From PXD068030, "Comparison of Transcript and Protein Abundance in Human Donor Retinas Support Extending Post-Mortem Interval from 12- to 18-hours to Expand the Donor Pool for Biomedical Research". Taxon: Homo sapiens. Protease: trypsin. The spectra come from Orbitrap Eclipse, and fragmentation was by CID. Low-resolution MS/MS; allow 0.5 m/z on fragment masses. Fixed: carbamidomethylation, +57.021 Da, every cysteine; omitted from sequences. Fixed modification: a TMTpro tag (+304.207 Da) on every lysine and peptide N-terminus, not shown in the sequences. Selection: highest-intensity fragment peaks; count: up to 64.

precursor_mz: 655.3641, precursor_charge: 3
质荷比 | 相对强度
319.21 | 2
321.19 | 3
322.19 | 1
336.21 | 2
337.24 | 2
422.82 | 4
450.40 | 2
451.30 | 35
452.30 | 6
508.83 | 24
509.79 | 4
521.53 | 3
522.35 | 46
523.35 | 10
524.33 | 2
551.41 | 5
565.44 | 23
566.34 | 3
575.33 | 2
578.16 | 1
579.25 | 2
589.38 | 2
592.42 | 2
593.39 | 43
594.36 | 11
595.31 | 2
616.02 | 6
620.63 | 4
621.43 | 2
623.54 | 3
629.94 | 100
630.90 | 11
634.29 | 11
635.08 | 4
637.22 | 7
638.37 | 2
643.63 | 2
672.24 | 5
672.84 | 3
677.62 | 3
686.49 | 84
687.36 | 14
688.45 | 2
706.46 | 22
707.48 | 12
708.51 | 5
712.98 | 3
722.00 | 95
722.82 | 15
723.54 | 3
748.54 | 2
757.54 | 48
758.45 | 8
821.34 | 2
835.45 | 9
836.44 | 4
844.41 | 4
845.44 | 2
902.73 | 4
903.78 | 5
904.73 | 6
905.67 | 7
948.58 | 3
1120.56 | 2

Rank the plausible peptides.
CIEHGDLELAAK
Est. probability: 99%

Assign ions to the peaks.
{"b4 2+": 422.82, "y1": 451.30, "y1 isotope": 452.30, "b6 2+": 508.83, "y2": 522.35, "y2 isotope": 523.35, "b7 2+": 565.44, "y3": 593.39, "y3 isotope": 594.36, "b9 2+": 686.49, "y4": 706.46, "y4 isotope": 707.48, "b10 2+": 722.00, "b11 2+": 757.54, "y5": 835.45, "y5 isotope": 836.44, "b4": 844.41, "b4 isotope": 845.44, "y6": 948.58, "y8": 1120.56}

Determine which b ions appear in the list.
b4, b6, b7, b9, b10 and b11.

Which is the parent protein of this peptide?
MICOS complex subunit MIC60 (IMMT, Q16891), residues 697 to 708.

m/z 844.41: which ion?
At m/z 844.41 the ion is b4, which denotes the first 4 residues (CIEH), charge 1+.

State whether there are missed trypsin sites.
No missed cleavages.